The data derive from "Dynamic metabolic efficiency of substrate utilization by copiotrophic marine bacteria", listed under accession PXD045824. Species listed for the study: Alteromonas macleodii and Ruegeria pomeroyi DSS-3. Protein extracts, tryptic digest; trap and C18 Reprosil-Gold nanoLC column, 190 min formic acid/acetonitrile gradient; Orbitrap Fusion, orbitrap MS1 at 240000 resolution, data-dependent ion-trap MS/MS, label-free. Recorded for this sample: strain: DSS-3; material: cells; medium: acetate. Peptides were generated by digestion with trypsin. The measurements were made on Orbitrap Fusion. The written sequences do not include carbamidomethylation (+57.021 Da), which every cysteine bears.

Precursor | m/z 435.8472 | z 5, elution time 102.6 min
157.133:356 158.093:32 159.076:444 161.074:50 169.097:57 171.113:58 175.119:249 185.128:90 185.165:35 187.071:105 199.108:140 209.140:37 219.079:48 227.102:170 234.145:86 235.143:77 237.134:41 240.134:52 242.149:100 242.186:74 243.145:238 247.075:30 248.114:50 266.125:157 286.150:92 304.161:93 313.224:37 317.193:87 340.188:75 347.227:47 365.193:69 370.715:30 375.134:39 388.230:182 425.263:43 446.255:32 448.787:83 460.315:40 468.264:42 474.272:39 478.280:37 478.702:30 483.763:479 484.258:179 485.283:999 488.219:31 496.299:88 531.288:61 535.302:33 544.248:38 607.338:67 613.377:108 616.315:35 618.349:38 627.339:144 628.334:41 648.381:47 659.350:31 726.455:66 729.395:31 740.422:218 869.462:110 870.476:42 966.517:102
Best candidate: DAGAHVLGLKDMAGLLKPAAAR (prob. 90%)
Calculated mass: 2174.1994 Da
Error: +0.1 ppm
Intensity explained: 45%
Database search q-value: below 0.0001
Source protein: Pyruvate carboxylase (pyc, Q5LU87)
Protein positions: 701-722
Organism: Ruegeria pomeroyi
Measured neutral mass: 2174.200 Da
Annotation: 175.12 y1, 317.19 y3, 388.23 y4, 485.28 y5, 243.15 y5^2, 613.38 y6, 726.46 y7, 448.79 y9^2, 607.34 y12^2, 187.07 b2, 158.09 y1-17, 159.08 a2, 240.13 internal PAA, 242.15 internal AGL, 266.13 internal GAH, 365.19 internal GAHV, 375.13 internal DMAG